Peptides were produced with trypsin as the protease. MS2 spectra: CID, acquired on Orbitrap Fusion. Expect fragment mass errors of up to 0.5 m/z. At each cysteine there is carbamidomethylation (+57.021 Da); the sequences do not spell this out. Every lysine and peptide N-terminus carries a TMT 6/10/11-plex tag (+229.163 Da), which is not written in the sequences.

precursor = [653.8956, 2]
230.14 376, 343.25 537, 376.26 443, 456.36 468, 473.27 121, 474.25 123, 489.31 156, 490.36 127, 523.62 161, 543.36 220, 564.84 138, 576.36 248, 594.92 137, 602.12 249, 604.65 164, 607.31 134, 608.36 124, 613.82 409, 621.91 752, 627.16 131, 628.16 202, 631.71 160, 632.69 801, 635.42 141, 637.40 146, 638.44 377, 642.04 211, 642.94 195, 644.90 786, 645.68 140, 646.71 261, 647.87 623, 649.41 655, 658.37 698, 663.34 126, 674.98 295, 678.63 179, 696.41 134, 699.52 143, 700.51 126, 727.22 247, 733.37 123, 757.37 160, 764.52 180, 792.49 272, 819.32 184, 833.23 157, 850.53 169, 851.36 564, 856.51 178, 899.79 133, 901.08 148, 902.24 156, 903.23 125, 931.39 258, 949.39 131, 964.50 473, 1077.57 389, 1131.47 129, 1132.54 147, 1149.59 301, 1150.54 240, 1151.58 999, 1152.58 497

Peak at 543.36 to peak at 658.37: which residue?
The gap equals 115.01 and corresponds to aspartate (D), which has a residue mass of 115.03.

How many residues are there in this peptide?
7 residues.

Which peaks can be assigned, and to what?
376.26 is y_1 +K | 489.31 is y_2 +L | 649.41 is y_3 +C | 764.52 is y_4 +D | 851.36 is y_5 +S | 964.50 is y_6 +L | 343.25 is b_1 +L | 456.36 is b_2 +L | 543.36 is b_3 +S | 658.37 is b_4 +D | 931.39 is b_6 +CL | 644.90 is p-H2O²⁺

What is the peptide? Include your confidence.
LLSDCLK (confidence 99%)

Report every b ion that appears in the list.
b1, b2, b3, b4 and b6.

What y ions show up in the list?
y1, y2, y3, y4, y5 and y6.

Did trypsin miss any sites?
No missed sites.